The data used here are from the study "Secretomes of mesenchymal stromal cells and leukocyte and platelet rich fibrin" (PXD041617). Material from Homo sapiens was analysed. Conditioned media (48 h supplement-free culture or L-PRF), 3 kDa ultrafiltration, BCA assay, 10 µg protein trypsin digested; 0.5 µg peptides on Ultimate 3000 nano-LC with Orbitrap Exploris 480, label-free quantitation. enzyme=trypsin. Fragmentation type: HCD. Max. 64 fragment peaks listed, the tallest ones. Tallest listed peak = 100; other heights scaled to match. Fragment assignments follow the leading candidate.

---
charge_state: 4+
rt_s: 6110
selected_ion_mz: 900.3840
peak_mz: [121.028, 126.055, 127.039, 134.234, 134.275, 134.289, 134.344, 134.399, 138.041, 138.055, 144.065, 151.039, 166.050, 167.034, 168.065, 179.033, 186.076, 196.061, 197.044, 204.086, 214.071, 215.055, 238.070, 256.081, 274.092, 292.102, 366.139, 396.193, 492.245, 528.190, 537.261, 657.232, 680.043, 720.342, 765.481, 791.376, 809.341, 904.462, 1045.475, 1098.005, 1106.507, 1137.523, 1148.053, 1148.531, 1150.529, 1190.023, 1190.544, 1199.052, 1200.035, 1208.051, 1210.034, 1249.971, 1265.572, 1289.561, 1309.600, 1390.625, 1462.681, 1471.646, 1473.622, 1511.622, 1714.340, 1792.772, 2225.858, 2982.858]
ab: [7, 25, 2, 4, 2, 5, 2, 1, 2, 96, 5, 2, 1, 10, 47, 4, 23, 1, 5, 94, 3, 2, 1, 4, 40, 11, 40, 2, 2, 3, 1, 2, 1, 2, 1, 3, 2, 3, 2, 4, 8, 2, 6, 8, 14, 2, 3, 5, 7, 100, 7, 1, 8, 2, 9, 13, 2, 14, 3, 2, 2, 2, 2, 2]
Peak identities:
720.342  b_7
791.376  b_8 +A
396.193  b_8++
904.462  b_9 +L
1150.529  b_11 +MD
1045.475  y_10-NH3
138.055  oxonium HexNAc fragment
144.065  oxonium HexNAc fragment
168.065  oxonium HexNAc-2H2O
186.076  oxonium HexNAc-H2O
204.086  oxonium HexNAc
274.092  oxonium NeuAc-H2O
292.102  oxonium NeuAc
366.139  oxonium HexHexNAc
528.190  oxonium Hex2HexNAc
657.232  oxonium HexHexNAcNeuAc
1106.507  Y0++
1208.051  Y1++
1309.600  Y2++
1390.625  Y3++
1471.646  Y4++
Interpretation: YRGTAGNALMDGASQLMGEN[+1386.4920]R, strong
Explained intensity: 77%
Cleavages seen: 4 of 20
Protein: Fibrinogen beta chain (FGB, P02675)
Observed mass: 3597.507 Da
Order not shown by the fragments: Y1-N7, M10-D11, G12-R21